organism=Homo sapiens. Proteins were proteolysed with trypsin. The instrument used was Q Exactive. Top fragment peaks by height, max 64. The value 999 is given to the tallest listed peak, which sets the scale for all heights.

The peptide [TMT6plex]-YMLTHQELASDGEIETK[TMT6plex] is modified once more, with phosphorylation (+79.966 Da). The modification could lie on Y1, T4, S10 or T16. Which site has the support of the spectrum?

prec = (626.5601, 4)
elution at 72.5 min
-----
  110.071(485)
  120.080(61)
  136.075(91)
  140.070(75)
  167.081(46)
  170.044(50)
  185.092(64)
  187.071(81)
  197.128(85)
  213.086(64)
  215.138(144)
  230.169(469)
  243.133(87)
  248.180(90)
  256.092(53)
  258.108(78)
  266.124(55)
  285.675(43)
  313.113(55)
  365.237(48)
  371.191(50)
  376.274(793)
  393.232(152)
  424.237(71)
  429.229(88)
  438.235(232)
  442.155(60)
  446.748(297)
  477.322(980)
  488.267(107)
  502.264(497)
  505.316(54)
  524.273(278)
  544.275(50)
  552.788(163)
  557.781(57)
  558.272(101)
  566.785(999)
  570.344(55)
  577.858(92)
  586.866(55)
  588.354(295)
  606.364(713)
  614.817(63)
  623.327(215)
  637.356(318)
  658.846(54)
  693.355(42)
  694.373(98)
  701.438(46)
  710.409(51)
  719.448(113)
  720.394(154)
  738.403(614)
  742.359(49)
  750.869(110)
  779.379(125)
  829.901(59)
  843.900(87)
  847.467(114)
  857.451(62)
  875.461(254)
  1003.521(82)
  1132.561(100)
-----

Site: S10. Peptide: [TMT6plex]-YMLTHQELAS[Phospho]DGEIETK[TMT6plex]. A fit to b7++ at 566.785, b4 at 738.403 and b5 at 875.461 is obtained with S10 and not with T4. ion(s): y2 at 477.322, y3 at 606.364 and y4 at 719.448 | fits: S10 | does not fit: T16. Supporting ion data: b2 at 524.273, b7++ at 566.785 and b4 at 738.403. Fit: S10, not Y1.

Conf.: 99%
Labelled peaks: y1 376.27; y2 477.32; y3 606.36; y4 719.45; b1 393.23; b2 524.27; b3 637.36; b4 738.40; b5 875.46; b5++ 438.24; b6 1003.52; b6++ 502.26; b7 1132.56; b7++ 566.79; b8++ 623.33; b9++ 658.85; y3-H2O 588.35; y4-H2O 701.44; b4-H2O 720.39; b5-H2O 857.45; b5-H2O++ 429.23; b7-H2O++ 557.78; b7-NH3++ 558.27; b8-NH3++ 614.82; b10-H3PO4++ 693.36; b12-H3PO4++ 779.38; b13-H3PO4++ 843.90; a1 365.24; a4 710.41; a5 847.47; internal GE 187.07; internal LT-H2O 197.13; internal LT 215.14; internal EL 243.13; internal QE 258.11; internal HQ 266.12; internal QEL 371.19; Imm-H 110.07; Imm-Y 136.08; whole tag 230.17